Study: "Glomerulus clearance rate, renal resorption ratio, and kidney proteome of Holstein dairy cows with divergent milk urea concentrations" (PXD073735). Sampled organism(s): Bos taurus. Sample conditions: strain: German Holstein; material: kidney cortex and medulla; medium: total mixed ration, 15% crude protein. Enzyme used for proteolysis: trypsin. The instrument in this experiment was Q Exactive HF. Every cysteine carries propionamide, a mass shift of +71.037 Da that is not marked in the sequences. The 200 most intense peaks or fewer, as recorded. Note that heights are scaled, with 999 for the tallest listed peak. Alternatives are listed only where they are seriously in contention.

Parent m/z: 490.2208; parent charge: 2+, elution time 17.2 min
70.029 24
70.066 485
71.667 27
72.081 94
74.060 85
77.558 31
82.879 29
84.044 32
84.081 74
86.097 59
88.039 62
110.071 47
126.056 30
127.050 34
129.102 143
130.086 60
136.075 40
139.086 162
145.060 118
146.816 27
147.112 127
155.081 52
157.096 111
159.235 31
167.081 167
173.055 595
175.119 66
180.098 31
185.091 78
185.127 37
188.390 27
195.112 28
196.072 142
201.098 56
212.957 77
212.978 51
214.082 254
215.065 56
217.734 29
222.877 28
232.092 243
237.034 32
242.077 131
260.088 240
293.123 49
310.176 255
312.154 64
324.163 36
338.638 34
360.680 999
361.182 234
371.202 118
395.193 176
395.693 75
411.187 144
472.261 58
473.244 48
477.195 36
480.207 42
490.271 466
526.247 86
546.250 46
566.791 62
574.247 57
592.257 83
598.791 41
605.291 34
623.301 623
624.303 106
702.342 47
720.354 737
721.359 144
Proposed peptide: DGSPPSEYK, 0.99
Intensity explained: 71%
Backbone bonds with an ion: 6 of 8
From protein: Junctional adhesion molecule A (F11R, Q9XT56)
Location: 156-164
Protein's organism: Bos taurus
Identified fragments: 70.066 P immonium | 84.044 E-H2O immonium | 84.081 K-NH3 immonium | 88.039 a1 | 129.102 y1-H2O | 130.086 y1-NH3 | 136.075 Y immonium | 145.060 a2 | 147.112 y1 | 157.096 int SP-CO | 167.081 int SP-H2O | 173.055 b2 | 185.091 int SP | 195.112 int PP | 232.092 a3 | 242.077 b3-H2O | 260.088 b3 | 310.176 y2 | 312.154 y5++ | 360.680 y6++ | 361.182 y6++ isotope | 395.193 y7-H2O++ | 395.693 y7-H2O++ isotope | 411.187 int PPSE | 477.195 int PSEY | 526.247 y4 | 574.247 int PPSEY | 605.291 y5-H2O | 623.301 y5 | 624.303 y5 isotope | 702.342 y6-H2O | 720.354 y6 | 721.359 y6 isotope